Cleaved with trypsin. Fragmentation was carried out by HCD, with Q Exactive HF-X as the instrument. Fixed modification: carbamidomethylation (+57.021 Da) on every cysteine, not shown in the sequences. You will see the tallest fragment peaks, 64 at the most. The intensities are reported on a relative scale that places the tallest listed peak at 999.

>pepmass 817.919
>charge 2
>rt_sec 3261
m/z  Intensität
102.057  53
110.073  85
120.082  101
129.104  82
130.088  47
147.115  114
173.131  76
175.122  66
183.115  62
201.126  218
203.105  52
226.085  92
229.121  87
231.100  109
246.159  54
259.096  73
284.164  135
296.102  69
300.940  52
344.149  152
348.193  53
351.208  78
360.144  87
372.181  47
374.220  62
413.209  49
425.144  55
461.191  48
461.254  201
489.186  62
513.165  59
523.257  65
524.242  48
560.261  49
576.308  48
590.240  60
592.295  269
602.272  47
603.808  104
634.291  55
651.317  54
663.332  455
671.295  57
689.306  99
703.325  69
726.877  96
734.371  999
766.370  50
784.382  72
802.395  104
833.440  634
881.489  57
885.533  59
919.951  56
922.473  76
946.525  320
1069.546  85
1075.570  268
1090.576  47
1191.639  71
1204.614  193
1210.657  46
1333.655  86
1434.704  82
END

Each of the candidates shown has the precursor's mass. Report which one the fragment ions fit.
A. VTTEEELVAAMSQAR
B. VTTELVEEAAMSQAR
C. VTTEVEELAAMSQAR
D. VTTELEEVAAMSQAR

A.

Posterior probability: 0.99
Identified fragments: 102.057 immonium E, 173.131 a2, 175.122 y1, 183.115 b2-H2O, 201.126 b2, 203.105 TT internal, 231.100 TE internal, 246.159 y2, 259.096 EE internal, 284.164 b3-H2O, 360.144 TEE internal, 372.181 EEL internal, 374.220 y3, 413.209 b4-H2O, 461.191 TTEE internal, 461.254 y4, 489.186 TEEE internal, 560.261 b5, 592.295 y5, 663.332 y6, 671.295 b6-H2O, 689.306 b6, 734.371 y7, 784.382 b7-H2O, 802.395 b7, 833.440 y8, 946.525 y9, 1075.570 y10, 1204.614 y11, 1333.655 y12, 1434.704 y13